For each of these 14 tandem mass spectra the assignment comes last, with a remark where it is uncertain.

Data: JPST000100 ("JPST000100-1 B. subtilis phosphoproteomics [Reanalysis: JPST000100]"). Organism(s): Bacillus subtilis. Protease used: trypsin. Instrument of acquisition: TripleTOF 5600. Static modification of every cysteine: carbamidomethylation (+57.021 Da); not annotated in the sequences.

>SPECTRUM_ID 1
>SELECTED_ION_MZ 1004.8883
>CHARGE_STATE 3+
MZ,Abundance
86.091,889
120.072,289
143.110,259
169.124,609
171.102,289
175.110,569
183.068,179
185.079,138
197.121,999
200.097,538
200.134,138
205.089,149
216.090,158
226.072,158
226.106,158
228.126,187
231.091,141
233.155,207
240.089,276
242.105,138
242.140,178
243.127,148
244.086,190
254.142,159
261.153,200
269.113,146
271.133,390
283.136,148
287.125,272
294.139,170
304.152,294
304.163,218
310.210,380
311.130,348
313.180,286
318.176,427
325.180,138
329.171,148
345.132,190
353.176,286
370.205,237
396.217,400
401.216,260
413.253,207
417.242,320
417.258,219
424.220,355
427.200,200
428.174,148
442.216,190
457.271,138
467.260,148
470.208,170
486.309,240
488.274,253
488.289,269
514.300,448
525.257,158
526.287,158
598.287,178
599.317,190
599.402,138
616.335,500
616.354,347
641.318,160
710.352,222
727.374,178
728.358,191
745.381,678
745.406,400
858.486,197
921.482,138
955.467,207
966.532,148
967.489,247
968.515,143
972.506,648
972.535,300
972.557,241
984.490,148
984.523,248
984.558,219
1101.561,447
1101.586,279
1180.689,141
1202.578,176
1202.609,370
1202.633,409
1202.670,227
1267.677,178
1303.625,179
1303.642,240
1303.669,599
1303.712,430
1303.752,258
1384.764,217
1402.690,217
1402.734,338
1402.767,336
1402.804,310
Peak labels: 304.163 (y(2)), 417.242 (y(3)), 488.289 (y(4)), 616.335 (y(5)), 745.381 (y(6)), 972.506 (y(8)), 1101.561 (y(9)), 1202.609 (y(10)), 1303.642 (y(11)), 1402.734 (y(12)), 966.532 (y(17)²⁺), 370.205 (b(4)), 727.374 (b(8)), 984.523 (b(11)), 599.317 (y(5)-NH3), 728.358 (y(6)-NH3), 955.467 (y(8)-NH3), 353.176 (b(4)-NH3), 424.220 (b(5)-NH3), 710.352 (b(8)-NH3), 967.489 (b(11)-NH3), 514.300 (int. PVIFG)
Top candidate: GIAQAANTTGVPVIFGIVTTENIEQAIER - 99%
PTMs: none | Formula: C132H218N36O44 | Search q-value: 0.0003 | Residues the ladder does not order: G1-Q4, A5-T8, T9-V11, V13-I17, N22-I23, E28-R29

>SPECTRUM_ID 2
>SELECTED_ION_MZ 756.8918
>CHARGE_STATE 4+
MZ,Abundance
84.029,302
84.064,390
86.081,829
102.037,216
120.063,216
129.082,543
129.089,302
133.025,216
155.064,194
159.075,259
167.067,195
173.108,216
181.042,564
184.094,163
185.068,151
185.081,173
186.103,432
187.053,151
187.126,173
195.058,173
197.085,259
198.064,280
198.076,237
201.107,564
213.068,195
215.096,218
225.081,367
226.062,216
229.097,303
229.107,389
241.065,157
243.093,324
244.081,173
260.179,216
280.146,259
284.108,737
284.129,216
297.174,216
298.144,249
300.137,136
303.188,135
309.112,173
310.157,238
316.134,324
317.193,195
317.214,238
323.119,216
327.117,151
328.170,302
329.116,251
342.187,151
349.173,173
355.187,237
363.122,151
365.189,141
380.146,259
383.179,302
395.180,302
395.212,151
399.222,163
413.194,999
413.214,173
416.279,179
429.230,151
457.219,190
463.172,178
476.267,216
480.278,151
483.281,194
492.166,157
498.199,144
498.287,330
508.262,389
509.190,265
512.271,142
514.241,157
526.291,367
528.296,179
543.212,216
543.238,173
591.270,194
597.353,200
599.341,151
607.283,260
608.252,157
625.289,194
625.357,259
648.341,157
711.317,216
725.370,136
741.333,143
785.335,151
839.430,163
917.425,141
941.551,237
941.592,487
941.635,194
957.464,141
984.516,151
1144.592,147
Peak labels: 317.214 (y(3)), 416.279 (y(4)), 941.551 (y(9)), 625.289 (b(6)), 785.335 (b(7)), 380.146 (b(4)-NH3), 509.190 (b(5)-NH3), 607.283 (b(6)-H2O), 608.252 (b(6)-NH3)
Top candidate: QNPGEVCPAKWEEGGETLTPSLDLVGKI - 60%

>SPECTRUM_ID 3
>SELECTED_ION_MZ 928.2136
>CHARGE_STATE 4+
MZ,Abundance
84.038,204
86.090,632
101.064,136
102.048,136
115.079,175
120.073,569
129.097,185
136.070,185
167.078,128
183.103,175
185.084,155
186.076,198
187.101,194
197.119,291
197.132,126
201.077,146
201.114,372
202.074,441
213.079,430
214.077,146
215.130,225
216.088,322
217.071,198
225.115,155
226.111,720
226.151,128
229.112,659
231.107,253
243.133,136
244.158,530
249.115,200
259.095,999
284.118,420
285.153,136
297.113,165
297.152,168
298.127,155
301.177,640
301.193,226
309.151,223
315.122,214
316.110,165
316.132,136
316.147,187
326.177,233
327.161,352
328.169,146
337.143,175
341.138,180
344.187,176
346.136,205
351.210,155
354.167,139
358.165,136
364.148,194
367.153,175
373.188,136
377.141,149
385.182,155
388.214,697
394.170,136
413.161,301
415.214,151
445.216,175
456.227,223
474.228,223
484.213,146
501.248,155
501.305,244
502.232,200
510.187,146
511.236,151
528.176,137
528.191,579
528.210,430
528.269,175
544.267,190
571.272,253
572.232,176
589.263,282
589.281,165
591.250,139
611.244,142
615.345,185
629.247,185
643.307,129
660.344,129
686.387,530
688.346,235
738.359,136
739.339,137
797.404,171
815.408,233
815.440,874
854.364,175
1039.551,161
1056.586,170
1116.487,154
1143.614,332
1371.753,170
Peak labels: 301.193 (y(3)), 388.214 (y(4)), 501.305 (y(5)), 615.345 (y(6)), 686.387 (y(7)), 815.440 (y(8)), 1056.586 (y(10)), 1143.614 (y(11)), 797.404 (y(8)-H2O), 1039.551 (y(10)-NH3), 501.248 (b(5)-H2O), 502.232 (b(5)-NH3), 231.107 (a(3))
Top candidate: SNGLFYTPDAEDPQFTDVVEIDLSQIEANLSGPK - 60%

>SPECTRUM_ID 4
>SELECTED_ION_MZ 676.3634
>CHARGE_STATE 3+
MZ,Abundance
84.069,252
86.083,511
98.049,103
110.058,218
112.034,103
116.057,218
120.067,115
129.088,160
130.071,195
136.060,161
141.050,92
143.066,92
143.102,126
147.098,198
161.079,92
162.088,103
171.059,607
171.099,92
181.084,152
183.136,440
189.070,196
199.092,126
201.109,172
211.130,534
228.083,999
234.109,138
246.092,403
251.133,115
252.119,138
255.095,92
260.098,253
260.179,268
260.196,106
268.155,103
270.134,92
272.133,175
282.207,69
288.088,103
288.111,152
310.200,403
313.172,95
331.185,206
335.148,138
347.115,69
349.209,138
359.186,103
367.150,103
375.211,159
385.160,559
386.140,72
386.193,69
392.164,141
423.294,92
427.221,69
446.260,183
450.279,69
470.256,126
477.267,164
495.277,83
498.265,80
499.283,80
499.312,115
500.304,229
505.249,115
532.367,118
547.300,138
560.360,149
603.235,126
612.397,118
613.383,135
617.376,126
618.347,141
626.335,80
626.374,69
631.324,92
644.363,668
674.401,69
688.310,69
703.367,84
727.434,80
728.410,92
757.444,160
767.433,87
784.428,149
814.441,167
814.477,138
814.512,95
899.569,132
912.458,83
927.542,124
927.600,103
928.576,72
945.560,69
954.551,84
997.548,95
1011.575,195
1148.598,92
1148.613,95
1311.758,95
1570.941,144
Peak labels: 260.196 (y(2)), 446.260 (y(4)), 547.300 (y(5)), 644.363 (y(6)), 757.444 (y(7)), 814.477 (y(8)), 359.186 (b(4)), 1148.613 (y(12)-H3PO4)
Top candidate: STGLPLVLHGGT[+79.9663]GIPTADIK - 65% or S[+79.9663]TGLPLVLHGGTGIPTADIK - 15% or ST[+79.9663]GLPLVLHGGTGIPTADIK - 10%
The doubt is over which residue is modified.

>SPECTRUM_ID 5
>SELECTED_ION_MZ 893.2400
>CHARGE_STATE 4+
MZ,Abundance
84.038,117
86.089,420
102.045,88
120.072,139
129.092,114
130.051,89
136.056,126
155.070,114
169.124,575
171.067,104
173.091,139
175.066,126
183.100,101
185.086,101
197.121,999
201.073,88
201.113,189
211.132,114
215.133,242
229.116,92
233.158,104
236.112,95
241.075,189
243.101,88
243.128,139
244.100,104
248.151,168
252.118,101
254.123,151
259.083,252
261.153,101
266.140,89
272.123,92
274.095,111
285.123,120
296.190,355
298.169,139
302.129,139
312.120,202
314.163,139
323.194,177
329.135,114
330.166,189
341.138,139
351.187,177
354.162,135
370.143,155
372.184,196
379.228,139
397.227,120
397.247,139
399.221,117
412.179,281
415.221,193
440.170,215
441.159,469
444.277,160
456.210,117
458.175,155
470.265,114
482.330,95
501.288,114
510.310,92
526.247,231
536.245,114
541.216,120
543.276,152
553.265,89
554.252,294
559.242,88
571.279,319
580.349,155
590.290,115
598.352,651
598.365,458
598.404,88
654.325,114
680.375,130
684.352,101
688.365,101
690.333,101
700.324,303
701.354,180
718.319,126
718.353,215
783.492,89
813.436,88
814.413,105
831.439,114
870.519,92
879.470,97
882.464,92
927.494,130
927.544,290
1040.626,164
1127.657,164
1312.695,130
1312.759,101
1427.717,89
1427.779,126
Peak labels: 598.365 (y(6)), 783.492 (y(8)), 870.519 (y(9)), 927.544 (y(10)), 1040.626 (y(11)), 1127.657 (y(12)), 1312.759 (y(14)), 1427.779 (y(15)), 571.279 (b(5)), 718.353 (b(6)), 831.439 (b(7)), 580.349 (y(6)-H2O), 312.120 (b(3)-NH3), 553.265 (b(5)-H2O), 554.252 (b(5)-NH3), 813.436 (b(7)-H2O), 814.413 (b(7)-NH3), 372.184 (int. EEI)
Top candidate: QAEEIFISSTTAEIIPVVTLDGQSIGSGKPGPVTK - 90%
PTMs: none | Formula: C158H261N39O54 | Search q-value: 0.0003 | Residues the ladder does not order: Q1-I5, S8-L20, G22-Q23, G28-K29, P30-K35

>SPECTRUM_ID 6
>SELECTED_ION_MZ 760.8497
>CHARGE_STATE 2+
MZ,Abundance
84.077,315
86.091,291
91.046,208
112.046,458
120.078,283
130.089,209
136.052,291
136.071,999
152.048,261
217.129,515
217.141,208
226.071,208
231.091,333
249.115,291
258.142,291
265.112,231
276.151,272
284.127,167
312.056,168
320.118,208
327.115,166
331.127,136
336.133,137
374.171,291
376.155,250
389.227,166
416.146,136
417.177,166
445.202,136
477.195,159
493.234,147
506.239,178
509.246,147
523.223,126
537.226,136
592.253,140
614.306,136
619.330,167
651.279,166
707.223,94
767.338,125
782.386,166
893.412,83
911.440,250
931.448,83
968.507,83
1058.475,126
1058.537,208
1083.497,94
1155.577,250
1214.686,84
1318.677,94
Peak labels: 276.151 (y(2)), 619.330 (y(5)), 782.386 (y(6)), 911.440 (y(7)), 1155.577 (y(9)), 130.089 (y(1)-NH3), 258.142 (y(2)-H2O), 893.412 (y(7)-H2O), 120.078 (F immonium)
Top candidate: SDYPFEYTEIEK - 90%
PTMs: none | Formula: C70H97N13O25 | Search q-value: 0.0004 | Residues the ladder does not order: S1-Y3, P4-F5, T8-I10, E11-K12

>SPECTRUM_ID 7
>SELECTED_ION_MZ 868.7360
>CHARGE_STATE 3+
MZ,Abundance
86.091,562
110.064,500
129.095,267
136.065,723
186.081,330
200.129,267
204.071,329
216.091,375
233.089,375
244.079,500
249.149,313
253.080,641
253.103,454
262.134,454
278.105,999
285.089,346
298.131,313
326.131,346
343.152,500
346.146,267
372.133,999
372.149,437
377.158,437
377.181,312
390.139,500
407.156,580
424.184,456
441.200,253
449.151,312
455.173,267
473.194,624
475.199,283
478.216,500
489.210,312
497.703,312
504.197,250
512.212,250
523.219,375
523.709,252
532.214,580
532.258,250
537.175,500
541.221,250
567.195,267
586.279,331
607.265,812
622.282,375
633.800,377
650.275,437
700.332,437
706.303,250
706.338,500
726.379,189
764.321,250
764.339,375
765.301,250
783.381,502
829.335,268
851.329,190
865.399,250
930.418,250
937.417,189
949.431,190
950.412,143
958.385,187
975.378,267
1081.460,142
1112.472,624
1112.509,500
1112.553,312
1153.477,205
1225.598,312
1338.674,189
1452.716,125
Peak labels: 478.216 (y(4)), 607.265 (y(5)), 706.338 (y(6)), 1112.472 (y(9)), 650.275 (b(5)), 764.321 (b(6)), 497.703 (b(8)²⁺), 541.221 (b(9)²⁺), 473.194 (b(4)-CH4SO), 586.279 (b(5)-CH4SO), 424.184 (b(7)-H2O²⁺), 532.214 (b(9)-H2O²⁺), 622.282 (a(5))
Top candidate: HDHM[+15.9949]INTESANIIYNEVETDDK - 90%
PTMs: oxidation on M4 | Formula: C108H166N30O43S | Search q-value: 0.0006 | Residues the ladder does not order: H1-I5, T7-E8, A10-I13, Y14-E16, T19-K22

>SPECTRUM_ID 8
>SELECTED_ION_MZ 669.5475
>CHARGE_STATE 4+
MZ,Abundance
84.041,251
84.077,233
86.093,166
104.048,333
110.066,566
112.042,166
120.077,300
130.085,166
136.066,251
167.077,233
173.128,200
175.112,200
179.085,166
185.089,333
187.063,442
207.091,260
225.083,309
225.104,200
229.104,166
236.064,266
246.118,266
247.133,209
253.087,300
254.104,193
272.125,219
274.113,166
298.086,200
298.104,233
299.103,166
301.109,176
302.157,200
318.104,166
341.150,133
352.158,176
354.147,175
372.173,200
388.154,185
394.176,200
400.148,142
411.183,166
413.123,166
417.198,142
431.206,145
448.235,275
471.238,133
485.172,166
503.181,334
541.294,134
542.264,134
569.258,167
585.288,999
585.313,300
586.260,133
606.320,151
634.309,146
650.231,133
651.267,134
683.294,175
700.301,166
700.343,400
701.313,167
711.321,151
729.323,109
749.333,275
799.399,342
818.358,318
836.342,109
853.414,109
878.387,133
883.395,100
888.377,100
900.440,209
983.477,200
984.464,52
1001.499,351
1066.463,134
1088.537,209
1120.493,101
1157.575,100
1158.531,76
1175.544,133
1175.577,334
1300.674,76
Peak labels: 448.235 (y(3)), 585.288 (y(4)), 799.399 (y(6)), 900.440 (y(7)), 1001.499 (y(8)), 1088.537 (y(9)), 1175.544 (y(10)), 471.238 (b(4)), 634.309 (b(5)), 749.333 (b(6)), 836.342 (b(7)), 888.377 (b(16)²⁺), 431.206 (y(3)-NH3), 683.294 (y(5)-NH3), 883.395 (y(7)-NH3), 983.477 (y(8)-H2O), 984.464 (y(8)-NH3), 1158.531 (y(10)-NH3), 818.358 (b(7)-H2O), 411.183 (int. HCI), 413.123 (int. DHC), 417.198 (int. TTVD)
Top candidate: VFSHYDSM[+15.9949]TVGEMSSTTVDHCIR - 45% or VFSHYDSMTVGEM[+15.9949]SSTTVDHCIR - 45%
The doubt is over which residue is modified.

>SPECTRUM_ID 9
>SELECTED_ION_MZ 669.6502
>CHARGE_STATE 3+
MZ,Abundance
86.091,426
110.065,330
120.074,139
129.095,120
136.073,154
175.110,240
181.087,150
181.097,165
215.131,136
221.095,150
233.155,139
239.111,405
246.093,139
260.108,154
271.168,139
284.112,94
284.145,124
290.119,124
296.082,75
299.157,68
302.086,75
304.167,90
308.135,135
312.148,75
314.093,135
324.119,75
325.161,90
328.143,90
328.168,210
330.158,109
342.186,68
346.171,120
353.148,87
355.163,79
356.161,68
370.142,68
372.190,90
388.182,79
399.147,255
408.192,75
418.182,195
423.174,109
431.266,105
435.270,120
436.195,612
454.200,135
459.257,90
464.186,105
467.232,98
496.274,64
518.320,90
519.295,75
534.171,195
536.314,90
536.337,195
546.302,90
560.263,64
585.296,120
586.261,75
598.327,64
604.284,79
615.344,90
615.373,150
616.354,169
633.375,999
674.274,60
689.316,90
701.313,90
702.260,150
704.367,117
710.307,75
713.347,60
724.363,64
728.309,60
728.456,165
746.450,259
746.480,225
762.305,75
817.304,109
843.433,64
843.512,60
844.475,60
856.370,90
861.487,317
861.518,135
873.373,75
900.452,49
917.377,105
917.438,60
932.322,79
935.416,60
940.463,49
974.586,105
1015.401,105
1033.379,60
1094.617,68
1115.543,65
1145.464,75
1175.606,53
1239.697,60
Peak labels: 435.270 (y(3)), 536.314 (y(4)), 633.375 (y(5)), 746.450 (y(6)), 861.487 (y(7)), 974.586 (y(8)), 239.111 (b(2)), 534.171 (b(4)), 702.260 (b(6)), 932.322 (b(8)), 1033.379 (b(9)), 519.295 (y(4)-NH3), 615.373 (y(5)-H2O), 616.354 (y(5)-NH3), 728.456 (y(6)-H2O), 308.135 (b(3)-H3PO4), 436.195 (b(4)-H3PO4), 604.284 (b(6)-H3PO4), 459.257 (int. IPTF)
Top candidate: HTS[+79.9663]QPADDTLDIPTFLR - 85% or HT[+79.9663]SQPADDTLDIPTFLR - 10%
The doubt is over which residue is modified.
PTMs: phosphorylation on S3 | Formula: C84H132N23O32P | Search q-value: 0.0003 | Residues the ladder does not order: H1-T2, S3-Q4, P5-A6, F15-R17

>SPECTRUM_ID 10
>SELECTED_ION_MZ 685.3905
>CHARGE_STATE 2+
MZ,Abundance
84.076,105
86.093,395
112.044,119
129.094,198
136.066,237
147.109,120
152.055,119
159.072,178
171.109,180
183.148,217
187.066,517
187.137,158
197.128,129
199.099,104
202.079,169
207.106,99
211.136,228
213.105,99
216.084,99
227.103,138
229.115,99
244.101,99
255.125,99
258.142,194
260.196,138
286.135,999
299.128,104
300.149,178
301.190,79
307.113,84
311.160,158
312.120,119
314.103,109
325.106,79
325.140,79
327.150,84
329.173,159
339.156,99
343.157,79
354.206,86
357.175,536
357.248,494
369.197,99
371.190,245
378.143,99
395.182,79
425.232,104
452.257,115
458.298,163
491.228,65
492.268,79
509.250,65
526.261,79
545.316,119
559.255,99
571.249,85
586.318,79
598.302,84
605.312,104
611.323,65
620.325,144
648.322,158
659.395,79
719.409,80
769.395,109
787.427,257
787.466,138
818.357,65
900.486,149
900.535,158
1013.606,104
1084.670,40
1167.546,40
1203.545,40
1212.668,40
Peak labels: 260.196 (y(2)), 357.248 (y(3)), 458.298 (y(4)), 787.427 (y(8)), 286.135 (b(3)), 357.175 (b(4)), 258.142 (a(3))
Top candidate: DAVAIIGANSTPLK - 90%
PTMs: none | Formula: C60H104N16O20 | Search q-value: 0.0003 | Residues the ladder does not order: D1-V3, G7-S10, L13-K14

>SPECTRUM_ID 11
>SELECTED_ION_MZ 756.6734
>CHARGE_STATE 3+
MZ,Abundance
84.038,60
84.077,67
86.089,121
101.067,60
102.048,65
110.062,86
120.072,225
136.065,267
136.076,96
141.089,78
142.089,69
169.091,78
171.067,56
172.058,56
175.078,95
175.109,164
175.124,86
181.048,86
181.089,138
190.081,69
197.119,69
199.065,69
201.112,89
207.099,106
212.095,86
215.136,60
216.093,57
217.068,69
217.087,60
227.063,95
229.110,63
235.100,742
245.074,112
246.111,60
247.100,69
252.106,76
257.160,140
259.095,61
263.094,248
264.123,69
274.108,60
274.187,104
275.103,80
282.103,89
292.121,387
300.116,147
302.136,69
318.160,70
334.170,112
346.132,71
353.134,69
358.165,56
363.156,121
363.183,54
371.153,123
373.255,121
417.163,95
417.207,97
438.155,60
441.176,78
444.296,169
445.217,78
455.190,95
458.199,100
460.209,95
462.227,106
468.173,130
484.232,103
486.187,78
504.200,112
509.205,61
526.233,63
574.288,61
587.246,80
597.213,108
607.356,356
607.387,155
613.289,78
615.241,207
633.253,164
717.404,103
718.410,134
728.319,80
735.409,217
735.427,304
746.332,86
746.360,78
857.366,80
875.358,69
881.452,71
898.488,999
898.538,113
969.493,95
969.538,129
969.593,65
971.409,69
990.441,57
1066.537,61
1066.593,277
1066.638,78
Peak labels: 274.187 (y(2)), 373.255 (y(3)), 444.296 (y(4)), 607.356 (y(5)), 735.409 (y(6)), 898.488 (y(7)), 257.160 (y(2)-NH3), 881.452 (y(7)-NH3), 504.200 (b(5)-H3PO4), 633.253 (b(6)-H3PO4), 746.332 (b(7)-H3PO4), 455.190 (int. YQY), 136.076 (Y immonium)
Top candidate: DFATS[+79.9663]ELEDNPAYQYAVVR - 55% or DFAT[+79.9663]SELEDNPAYQYAVVR - 40%
The doubt is over which residue is modified.

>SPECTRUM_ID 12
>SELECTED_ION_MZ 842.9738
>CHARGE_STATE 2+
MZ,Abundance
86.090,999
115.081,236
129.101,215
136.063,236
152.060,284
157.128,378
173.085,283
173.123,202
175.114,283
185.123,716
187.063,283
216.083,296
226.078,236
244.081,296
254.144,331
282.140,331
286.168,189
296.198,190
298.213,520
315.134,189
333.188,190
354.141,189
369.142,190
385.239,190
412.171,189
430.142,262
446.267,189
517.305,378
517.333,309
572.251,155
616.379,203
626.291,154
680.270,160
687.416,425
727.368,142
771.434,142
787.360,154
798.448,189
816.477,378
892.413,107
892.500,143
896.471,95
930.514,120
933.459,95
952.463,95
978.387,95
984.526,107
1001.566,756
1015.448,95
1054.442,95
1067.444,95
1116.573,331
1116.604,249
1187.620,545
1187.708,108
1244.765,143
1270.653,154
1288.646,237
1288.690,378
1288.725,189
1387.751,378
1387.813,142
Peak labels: 333.188 (y(3)), 446.267 (y(4)), 517.305 (y(5)), 616.379 (y(6)), 687.416 (y(7)), 930.514 (y(9)), 1116.573 (y(11)), 1187.620 (y(12)), 1288.646 (y(13)), 298.213 (b(3)), 798.448 (y(8)-H2O), 984.526 (y(10)-NH3), 1270.653 (y(13)-H2O)
Top candidate: ALIVTADANEAVALSAR - 99%
PTMs: none | Formula: C72H125N21O25 | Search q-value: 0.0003 | Residues the ladder does not order: A1-I3, D7-A8, N9-E10, S15-R17

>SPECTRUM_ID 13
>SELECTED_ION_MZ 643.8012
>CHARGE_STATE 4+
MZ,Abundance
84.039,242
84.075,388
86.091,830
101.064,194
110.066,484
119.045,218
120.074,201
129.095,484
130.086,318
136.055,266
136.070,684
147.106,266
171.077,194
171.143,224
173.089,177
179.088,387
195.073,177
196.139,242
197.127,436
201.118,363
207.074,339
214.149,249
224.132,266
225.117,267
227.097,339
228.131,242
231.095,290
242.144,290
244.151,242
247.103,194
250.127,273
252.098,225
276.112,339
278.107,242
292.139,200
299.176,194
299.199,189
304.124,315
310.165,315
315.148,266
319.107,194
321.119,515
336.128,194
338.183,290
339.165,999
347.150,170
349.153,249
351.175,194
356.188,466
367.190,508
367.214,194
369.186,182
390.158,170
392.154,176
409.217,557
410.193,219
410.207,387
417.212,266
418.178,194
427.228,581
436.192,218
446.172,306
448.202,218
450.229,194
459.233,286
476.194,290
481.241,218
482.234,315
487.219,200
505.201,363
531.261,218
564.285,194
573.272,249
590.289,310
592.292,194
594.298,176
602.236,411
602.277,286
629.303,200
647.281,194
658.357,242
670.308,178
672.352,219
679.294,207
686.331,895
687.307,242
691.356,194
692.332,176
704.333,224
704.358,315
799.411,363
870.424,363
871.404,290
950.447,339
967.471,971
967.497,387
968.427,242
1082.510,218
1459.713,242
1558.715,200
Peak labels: 367.190 (y(3)), 481.241 (y(4)), 967.471 (y(8)), 356.188 (b(3)), 427.228 (b(4)), 590.289 (b(5)), 704.333 (b(7)), 130.086 (y(1)-NH3), 1558.715 (y(14)-H3PO4), 338.183 (b(3)-H2O), 339.165 (b(3)-NH3), 409.217 (b(4)-H2O), 410.207 (b(4)-NH3), 573.272 (b(5)-NH3), 629.303 (b(6)-H2O), 686.331 (b(7)-H2O), 687.307 (b(7)-NH3), 799.411 (b(8)-H2O), 228.131 (int. GGI), 436.192 (int. SHNP), 487.219 (int. PPEY)
Top candidate: QLNAYGGIVVT[+79.9663]ASHNPPEYNGYK - 45% or QLNAYGGIVVTASHNPPEY[+79.9663]NGYK - 25% or QLNAYGGIVVTAS[+79.9663]HNPPEYNGYK - 20%
The doubt is over which residue is modified.

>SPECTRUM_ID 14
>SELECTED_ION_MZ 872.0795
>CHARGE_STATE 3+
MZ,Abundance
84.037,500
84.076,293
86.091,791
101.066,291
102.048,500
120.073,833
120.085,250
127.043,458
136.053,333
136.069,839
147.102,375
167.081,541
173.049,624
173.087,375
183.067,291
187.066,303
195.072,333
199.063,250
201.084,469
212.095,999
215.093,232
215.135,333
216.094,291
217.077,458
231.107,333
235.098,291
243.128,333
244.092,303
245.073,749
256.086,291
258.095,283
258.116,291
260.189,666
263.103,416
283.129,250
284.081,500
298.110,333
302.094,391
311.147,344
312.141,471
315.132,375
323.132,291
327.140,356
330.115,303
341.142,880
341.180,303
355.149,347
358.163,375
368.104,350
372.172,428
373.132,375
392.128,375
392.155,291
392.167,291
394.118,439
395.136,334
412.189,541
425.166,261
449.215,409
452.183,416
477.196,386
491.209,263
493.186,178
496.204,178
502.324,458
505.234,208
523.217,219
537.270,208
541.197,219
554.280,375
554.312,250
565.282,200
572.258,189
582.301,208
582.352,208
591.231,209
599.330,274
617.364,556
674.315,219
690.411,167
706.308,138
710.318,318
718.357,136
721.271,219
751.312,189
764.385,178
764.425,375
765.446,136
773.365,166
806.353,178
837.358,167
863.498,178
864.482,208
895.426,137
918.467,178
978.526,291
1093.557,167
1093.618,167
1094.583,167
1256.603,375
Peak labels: 502.324 (y(4)), 764.425 (y(6)), 863.498 (y(7)), 978.526 (y(8)), 1093.557 (y(9)), 1256.603 (y(10)), 302.094 (b(3)), 373.132 (b(4)), 599.330 (y(5)-H2O)
Top candidate: GDEAEPNEAGLQFYDDVFDELLK - 90%
PTMs: none | Formula: C116H168N26O43 | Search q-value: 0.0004 | Residues the ladder does not order: G1-E3, E5-F13, F18-D19, E20-K23